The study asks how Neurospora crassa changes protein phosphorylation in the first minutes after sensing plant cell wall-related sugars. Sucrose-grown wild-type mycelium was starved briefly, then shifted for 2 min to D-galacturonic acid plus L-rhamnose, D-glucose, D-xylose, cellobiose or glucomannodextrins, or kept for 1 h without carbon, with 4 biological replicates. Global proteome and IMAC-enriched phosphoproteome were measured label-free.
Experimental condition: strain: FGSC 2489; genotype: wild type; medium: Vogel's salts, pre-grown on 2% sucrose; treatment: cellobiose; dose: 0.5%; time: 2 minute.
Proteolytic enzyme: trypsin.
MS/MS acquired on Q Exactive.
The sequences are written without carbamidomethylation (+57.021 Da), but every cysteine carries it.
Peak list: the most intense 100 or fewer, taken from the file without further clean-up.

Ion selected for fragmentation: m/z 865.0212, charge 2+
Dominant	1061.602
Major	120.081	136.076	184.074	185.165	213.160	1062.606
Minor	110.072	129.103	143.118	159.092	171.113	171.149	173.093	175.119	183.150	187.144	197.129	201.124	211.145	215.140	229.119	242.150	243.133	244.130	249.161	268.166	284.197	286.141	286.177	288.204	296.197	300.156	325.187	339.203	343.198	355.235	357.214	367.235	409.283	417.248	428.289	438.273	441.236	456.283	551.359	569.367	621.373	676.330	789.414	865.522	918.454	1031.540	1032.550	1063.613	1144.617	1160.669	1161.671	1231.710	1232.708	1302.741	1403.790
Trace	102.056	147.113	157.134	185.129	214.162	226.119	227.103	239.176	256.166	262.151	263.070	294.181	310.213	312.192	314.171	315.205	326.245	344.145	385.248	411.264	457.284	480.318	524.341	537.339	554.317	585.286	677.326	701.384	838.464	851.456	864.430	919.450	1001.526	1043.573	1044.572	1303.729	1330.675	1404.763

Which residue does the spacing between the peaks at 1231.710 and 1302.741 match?
They sit 71.031 apart, and that matches alanine (A) (residue mass 71.037).

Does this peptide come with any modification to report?
Nope.

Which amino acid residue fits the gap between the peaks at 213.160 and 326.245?
The difference is 113.085, which corresponds to leucine or isoleucine (L/I), residue mass 113.084.

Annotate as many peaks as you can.
ion	m/z
y1	175.12
y2	262.15
y5	621.37
y7	851.46
y9	1061.60
y10	1160.67
y11	1231.71
y12	1302.74
y13	1403.79
b2	213.16
b3	326.25
b6	569.37
y9-NH3	1044.57
b4-H2O	409.28
b5-H2O	480.32
b6-H2O	551.36
a2	185.17
internal TAA-H2O	226.12
internal AAV	242.15
internal TAA	244.13
internal AVP	268.17
internal LTA	286.18
internal PLT-H2O	294.18
internal VPL	310.21
internal PLT	312.19
internal AAVP	339.20
internal TAAV	343.20
internal LTAA	357.21
internal VLTA	385.25
internal VPLT	411.26
internal PLTE	441.24
internal PLTEL	554.32
internal PLTELF	701.38
E immonium	102.06
F immonium	120.08
b2 isotope	214.16
y9 isotope	1062.61
y9 2nd isotope	1063.61
y10 isotope	1161.67
y11 isotope	1232.71

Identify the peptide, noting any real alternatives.
LVLTAAVPLTELFVSR (99%)

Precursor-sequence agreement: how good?
Calculated m/z: 865.0166; error: +5.4 ppm.

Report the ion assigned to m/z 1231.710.
m/z: 1231.710 | Ion: y11 | Description: the last 11 residues (AVPLTELFVSR), charge 1+

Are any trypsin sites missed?
None were missed.

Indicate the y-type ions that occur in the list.
y1, y2, y5, y7, y9, y10, y11, y12 and y13.